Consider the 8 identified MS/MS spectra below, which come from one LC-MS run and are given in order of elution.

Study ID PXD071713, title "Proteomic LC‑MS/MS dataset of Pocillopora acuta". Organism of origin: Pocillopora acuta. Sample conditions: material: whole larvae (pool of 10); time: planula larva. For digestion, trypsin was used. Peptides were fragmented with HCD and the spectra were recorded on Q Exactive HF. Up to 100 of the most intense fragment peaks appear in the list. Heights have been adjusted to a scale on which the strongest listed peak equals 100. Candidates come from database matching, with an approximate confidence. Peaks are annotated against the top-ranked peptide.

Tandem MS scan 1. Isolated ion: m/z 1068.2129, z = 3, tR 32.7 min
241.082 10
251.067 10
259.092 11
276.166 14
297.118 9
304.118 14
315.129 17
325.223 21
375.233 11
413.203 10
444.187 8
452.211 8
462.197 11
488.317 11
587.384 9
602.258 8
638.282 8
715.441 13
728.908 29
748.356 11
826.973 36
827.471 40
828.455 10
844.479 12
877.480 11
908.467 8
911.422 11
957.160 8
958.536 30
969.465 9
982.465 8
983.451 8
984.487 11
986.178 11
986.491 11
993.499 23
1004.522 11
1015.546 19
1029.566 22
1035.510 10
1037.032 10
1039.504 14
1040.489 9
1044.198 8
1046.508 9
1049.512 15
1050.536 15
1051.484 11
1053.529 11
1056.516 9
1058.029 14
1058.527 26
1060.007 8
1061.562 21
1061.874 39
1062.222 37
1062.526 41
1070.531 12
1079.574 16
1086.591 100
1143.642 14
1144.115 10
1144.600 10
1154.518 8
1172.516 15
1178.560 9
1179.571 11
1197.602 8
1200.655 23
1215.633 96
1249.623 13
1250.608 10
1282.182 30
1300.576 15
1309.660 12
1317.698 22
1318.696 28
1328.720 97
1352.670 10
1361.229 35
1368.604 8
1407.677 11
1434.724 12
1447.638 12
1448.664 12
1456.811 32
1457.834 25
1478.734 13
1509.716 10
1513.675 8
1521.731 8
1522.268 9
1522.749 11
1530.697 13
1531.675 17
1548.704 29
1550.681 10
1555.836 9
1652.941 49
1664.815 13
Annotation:
ion	m/z
y2 +TR	276.166
y3 +V	375.233
y4 +L	488.317
y5 +V	587.384
y6 +Q	715.441
y7 +E	844.479
y8 +N	958.536
y9 +A	1029.566
y10 +G	1086.591
y11 +E	1215.633
y12 +L	1328.720
y13 +K	1456.811
y13(2+)	728.908
y15 +PV	1652.941
y15(2+)	826.973
y16(2+) +T	877.480
y19(2+) +EQF	1079.574
y20(2+) +K	1143.642
y21(2+) +N	1200.655
y22(2+) +Y	1282.182
y23(2+) +A	1317.698
y24(2+) +S	1361.229
y25(2+) +F	1434.724
b7	638.282
b11	1172.516
b12 +Q	1300.576
b13 +F	1447.638
b14 +T	1548.704
b18(2+)	993.499
b19(2+) +E	1058.029
y7-17	827.471
y11-18	1197.602
b4-18	315.129
b5-18	462.197
b11-18	1154.518
b14-18	1530.697
b14-17	1531.675
b18-18(2+)	984.487
b19-17(2+)	1049.512
p-18(3+)	1061.562
p-17(3+)	1061.874
int PVK	325.223
b19(2+) isotope	1058.527
Match: ASSSFSAYNKEQFTPVKLEGANEQVLVTR with an M+2 precursor [0.99]
Share of listed intensity explained: 62%

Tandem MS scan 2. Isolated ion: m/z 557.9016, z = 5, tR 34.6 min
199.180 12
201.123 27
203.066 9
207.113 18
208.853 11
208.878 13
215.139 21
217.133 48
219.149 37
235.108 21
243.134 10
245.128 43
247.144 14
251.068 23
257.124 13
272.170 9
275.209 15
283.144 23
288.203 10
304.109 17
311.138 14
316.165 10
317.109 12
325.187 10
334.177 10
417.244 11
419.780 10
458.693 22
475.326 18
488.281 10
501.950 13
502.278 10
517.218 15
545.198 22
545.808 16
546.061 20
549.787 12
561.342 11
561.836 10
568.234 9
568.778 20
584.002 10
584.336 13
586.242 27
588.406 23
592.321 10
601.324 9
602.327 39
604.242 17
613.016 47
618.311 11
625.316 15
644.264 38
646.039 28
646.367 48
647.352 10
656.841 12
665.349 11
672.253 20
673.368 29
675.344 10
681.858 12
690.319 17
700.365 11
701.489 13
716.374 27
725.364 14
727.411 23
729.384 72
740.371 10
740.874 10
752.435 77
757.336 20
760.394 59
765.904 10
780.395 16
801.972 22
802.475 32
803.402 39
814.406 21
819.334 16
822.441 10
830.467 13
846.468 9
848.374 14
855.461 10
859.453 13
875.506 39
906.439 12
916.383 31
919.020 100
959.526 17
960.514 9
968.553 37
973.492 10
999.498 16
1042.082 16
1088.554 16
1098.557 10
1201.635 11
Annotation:
ion	m/z
y2 +KK	275.209
y4 +SI	475.326
y5 +I	588.406
y6 +L	701.489
y7(2+) +H	419.780
y10(2+) +PGE	561.342
y13(2+) +PRE	752.435
y13(3+)	501.950
y14(2+) +V	801.972
y15(2+) +F	875.506
y15(3+)	584.002
y16(2+) +S	919.020
y16(3+)	613.016
y17(2+) +V	968.553
y17(3+)	646.039
y18(2+) +F	1042.082
y19(3+) +P	727.411
b2 +VT	201.123
b5 +SDN	517.218
b8 +SPF	848.374
b20(2+)	1098.557
b6-18	586.242
int FVS-18	316.165
int SDN	317.109
int FVS	334.177
int PGEHLI	647.352
y15(3+) isotope	584.336
y14(2+) isotope	802.475
Match: VTSDNSPFVSFVPREPGEHLISIKK with an M+2 precursor [0.99]
Share of listed intensity explained: 34%

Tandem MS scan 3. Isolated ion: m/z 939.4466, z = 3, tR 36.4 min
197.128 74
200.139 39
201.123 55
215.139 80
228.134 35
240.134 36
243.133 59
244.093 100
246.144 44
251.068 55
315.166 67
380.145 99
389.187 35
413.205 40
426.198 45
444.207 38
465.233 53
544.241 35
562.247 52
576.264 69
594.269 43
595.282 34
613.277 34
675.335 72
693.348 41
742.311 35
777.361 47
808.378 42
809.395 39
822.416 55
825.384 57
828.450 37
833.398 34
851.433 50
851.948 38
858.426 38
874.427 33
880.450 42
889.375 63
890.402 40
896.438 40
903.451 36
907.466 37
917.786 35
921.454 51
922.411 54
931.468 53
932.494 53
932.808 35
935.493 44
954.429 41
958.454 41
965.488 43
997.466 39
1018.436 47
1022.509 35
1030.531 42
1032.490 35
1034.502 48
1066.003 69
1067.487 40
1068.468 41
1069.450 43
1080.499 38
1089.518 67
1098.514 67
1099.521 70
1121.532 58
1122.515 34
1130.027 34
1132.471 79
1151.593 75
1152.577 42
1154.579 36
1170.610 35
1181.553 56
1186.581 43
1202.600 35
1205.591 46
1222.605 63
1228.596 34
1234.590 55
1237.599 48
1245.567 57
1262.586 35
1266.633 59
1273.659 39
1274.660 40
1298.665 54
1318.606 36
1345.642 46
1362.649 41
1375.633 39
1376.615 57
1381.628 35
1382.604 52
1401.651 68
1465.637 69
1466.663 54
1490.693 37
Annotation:
ion	m/z
y4	613.277
y5 +E	742.311
y6 +F	889.375
y7 +E	1018.436
y8 +N	1132.471
y9 +L	1245.567
y11 +GY	1465.637
y16(2+)	997.466
y17(2+) +H	1066.003
y18(2+) +Q	1130.027
y19(2+) +I	1186.581
b3 +AGD	244.093
b5 +VT	444.207
b8 +IQH	822.416
b9 +I	935.493
b10 +S	1022.509
b12 +EA	1222.605
y6-64	825.384
y7-64	954.429
y8-64	1068.468
y9-64	1181.553
y11-64	1401.651
y18-17(2+)	1121.532
y20-17(2+)	1228.596
b5-18	426.198
b12-17	1205.591
p-64(3+)	917.786
Match: AGDVTIQHISEAKGYLNEFEQM(ox)YR with an M+1 precursor [0.99]
Share of listed intensity explained: 29%; Protein match: Uncharacterized protein (pdam_00001018, A0A3M6T619); Location: 37-60

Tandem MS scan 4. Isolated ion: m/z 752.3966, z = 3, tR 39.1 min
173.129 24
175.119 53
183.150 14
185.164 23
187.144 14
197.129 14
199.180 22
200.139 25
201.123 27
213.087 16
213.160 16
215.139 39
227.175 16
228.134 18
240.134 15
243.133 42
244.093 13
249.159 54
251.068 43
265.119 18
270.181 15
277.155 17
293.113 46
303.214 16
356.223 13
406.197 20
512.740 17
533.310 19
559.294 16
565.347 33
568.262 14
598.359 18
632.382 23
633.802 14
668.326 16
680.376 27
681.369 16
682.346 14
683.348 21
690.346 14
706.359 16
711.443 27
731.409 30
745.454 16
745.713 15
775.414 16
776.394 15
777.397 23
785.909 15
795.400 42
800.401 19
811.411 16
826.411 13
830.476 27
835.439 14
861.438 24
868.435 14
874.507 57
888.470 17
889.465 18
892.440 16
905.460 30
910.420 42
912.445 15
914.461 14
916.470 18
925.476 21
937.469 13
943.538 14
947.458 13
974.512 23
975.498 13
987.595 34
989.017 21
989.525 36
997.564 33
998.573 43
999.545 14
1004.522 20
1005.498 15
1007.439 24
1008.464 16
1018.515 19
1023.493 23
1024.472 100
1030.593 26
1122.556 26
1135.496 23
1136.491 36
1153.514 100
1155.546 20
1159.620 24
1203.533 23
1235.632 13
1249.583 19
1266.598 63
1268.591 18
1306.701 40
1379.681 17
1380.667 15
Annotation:
ion	m/z
y1 +R	175.119
y2 +K	303.214
y4 +YV	565.347
y5 +D	680.376
y6 +D	795.400
y7 +D	910.420
y8 +N	1024.472
y8(2+)	512.740
y9 +E	1153.514
y10 +L	1266.598
y10(2+)	633.802
y11 +I	1379.681
y11(2+)	690.346
y13(2+) +IE	811.411
y16(2+) +KQV	989.017
b2 +YL	277.155
b4 +KQ	533.310
b5 +V	632.382
b6 +I	745.454
b7 +E	874.507
b8 +I	987.595
y6-18	777.397
y8-17	1007.439
y9-18	1135.496
y9-17	1136.491
y10-17	1249.583
a2	249.159
y16(2+) isotope	989.525
Match: YLKQVIEILENDDDYVKR with an M+2 precursor [0.99]
Share of listed intensity explained: 39%

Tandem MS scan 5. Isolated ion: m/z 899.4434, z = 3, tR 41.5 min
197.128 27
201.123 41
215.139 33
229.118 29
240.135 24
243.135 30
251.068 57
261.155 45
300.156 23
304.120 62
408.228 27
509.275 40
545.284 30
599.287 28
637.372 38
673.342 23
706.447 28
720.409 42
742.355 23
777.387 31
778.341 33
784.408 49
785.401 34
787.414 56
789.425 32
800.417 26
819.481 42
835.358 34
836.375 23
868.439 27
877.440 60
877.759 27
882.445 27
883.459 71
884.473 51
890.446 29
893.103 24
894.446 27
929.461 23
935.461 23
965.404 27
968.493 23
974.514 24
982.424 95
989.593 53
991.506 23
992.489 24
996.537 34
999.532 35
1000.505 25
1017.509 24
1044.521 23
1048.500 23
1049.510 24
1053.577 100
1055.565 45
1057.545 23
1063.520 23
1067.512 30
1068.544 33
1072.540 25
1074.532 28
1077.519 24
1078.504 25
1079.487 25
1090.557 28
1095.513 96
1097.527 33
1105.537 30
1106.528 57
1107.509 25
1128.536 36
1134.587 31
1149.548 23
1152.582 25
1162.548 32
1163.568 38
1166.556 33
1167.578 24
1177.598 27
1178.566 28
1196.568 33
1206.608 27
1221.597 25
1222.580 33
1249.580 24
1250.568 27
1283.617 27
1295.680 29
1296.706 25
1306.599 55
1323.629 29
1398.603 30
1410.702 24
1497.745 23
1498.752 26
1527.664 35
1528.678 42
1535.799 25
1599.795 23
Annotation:
ion	m/z
y3 +GGK	261.155
y4 +F	408.228
y5 +T	509.275
y6 +K	637.372
y7 +M(ox)	784.408
y8 +V	883.459
y9 +L	996.537
y10 +G	1053.577
y12 +EL	1295.680
y13 +D	1410.702
y14 +S	1497.745
y20(2+)	1044.521
b7	778.341
b8 +G	835.358
b9 +F	982.424
b10 +I	1095.513
b11 +T	1196.568
b13 +SD	1398.603
b14 +E	1527.664
y7-64	720.409
b9-17	965.404
b10-18	1077.519
b10-17	1078.504
b11-18	1178.566
a10	1067.512
int ELG	300.156
y14 isotope	1498.752
b14 isotope	1528.678
Match: KFDTNGDGFITSDELGLVM(ox)KTFGGK with an M+3 precursor [0.99]
Share of listed intensity explained: 33%

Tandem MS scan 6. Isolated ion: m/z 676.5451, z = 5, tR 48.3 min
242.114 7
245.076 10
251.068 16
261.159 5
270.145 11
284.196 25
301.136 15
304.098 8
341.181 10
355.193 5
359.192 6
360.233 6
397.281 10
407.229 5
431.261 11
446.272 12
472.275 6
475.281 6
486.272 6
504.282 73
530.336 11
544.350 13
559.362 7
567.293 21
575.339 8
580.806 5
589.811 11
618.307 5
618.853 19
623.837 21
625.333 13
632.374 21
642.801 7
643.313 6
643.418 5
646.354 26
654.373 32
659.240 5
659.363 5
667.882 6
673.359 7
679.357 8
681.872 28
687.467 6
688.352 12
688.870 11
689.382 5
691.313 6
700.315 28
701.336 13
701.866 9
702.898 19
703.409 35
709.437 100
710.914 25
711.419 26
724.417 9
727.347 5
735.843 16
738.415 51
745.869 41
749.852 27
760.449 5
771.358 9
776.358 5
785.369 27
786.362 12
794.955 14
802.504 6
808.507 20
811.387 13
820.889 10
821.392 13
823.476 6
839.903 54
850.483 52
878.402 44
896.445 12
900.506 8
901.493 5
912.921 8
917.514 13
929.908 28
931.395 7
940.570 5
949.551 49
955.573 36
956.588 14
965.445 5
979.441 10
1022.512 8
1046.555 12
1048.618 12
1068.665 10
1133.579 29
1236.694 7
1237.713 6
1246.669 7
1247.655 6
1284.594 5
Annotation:
ion	m/z
y3 +PYK	407.229
y4 +P	504.282
y5 +K	632.374
y6 +A	703.409
y7 +F	850.483
y8 +V	949.551
y8(2+)	475.281
y9 +V	1048.618
y10(2+) +T	575.339
y11 +S	1236.694
y11(2+)	618.853
y12(2+) +A	654.373
y13(2+) +L	710.914
y14(2+) +V	760.449
b5	618.307
b8 +KFE	1022.512
b10 +FD	1284.594
b10(2+)	642.801
b11(2+) +D	700.315
b12(2+) +V	749.852
b13(2+) +A	785.369
b14(2+) +A	820.889
b15(2+) +D	878.402
b16(2+) +C	929.908
b17(2+) +V	979.441
y4-18	486.272
b5-17(2+)	301.136
b11-18(2+)	691.313
b13-18(2+)	776.358
int VLA	284.196
int ASTV	359.192
y13(2+) isotope	711.419
b14(2+) isotope	821.392
Match: AENFRKFEFDDVAADCVLASTVVFAKPPYK with an M+1 precursor [0.90]
Protein match: Uncharacterized protein (pdam_00002946, A0A3M6U8U5); Location: 86-115

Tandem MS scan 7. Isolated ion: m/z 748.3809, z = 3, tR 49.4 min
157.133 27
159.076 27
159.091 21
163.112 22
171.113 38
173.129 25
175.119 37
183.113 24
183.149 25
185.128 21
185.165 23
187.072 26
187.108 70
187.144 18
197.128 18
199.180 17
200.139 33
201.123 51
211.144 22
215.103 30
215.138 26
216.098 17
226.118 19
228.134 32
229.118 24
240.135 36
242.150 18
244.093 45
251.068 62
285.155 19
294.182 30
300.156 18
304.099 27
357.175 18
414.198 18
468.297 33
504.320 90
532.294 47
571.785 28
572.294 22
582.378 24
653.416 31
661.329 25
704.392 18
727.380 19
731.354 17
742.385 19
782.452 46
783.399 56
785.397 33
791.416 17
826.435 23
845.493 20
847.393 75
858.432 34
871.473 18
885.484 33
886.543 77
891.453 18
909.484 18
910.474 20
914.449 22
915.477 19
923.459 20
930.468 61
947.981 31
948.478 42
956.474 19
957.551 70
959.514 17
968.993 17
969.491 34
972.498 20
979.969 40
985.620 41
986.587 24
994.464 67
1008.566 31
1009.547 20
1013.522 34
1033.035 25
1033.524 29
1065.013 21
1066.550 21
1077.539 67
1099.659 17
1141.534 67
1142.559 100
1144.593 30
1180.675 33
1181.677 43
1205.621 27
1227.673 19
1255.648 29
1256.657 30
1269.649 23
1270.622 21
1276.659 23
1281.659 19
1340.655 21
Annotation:
ion	m/z
y1 +R	175.119
y4 +PLM(ox)	532.294
y5 +E	661.329
y7 +GE	847.393
y8 +F	994.464
y9 +F	1141.534
y10 +K	1269.649
y11 +A	1340.655
y12(2+) +L	727.380
y14(2+) +FD	858.432
y16(2+) +NE	979.969
y18(2+) +GI	1065.013
b2 +LG	171.113
b14(2+)	791.416
y7-64	783.399
y8-64	930.468
y9-64	1077.539
y15-17(2+)	914.449
b9-17	956.474
Match: LGINEFDLAKFFGEEPLM(ox)R with an M+1 precursor [0.95]
Share of listed intensity explained: 24%

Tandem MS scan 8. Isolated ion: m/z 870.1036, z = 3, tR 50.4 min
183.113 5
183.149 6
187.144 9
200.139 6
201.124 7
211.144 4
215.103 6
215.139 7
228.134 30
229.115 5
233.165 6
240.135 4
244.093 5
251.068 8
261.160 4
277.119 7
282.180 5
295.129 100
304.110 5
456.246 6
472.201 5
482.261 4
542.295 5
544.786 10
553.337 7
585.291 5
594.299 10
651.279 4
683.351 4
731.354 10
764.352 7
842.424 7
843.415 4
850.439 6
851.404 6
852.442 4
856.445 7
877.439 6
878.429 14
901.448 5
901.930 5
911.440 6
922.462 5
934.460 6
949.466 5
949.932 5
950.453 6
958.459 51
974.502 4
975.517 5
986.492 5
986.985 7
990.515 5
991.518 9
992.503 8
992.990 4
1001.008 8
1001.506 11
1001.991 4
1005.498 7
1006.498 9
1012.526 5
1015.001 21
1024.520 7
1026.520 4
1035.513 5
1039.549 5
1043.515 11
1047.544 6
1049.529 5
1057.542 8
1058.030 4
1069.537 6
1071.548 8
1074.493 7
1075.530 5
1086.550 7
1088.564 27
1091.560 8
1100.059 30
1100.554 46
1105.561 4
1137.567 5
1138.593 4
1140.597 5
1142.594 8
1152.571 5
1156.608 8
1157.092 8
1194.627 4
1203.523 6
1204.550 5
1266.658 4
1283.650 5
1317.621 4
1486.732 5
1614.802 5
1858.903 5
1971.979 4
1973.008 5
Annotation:
ion	m/z
y2 +FE	295.129
b2 +IN	228.134
b4 +LD	456.246
b5 +E	585.291
b7 +KE	842.424
b8 +Y	1005.498
b9 +F	1152.571
b15(2+)	958.459
b16(2+) +I	1015.001
b17(2+) +L	1071.548
b18(2+) +G	1100.059
b19(2+) +I	1156.608
y2-18	277.119
b15-18(2+)	949.466
b15-17(2+)	949.932
b16-17(2+)	1006.498
b18-17(2+)	1091.560
a2	200.139
b18(2+) isotope	1100.554
Match: INLDEKEYFIYRDTDILGIFE with an M+2 precursor [0.99]
Share of listed intensity explained: 42%; Protein match: 10 kDa heat shock protein, mitochondrial (PMEA_00014317, A0AAU9WYB0); Location: 85-105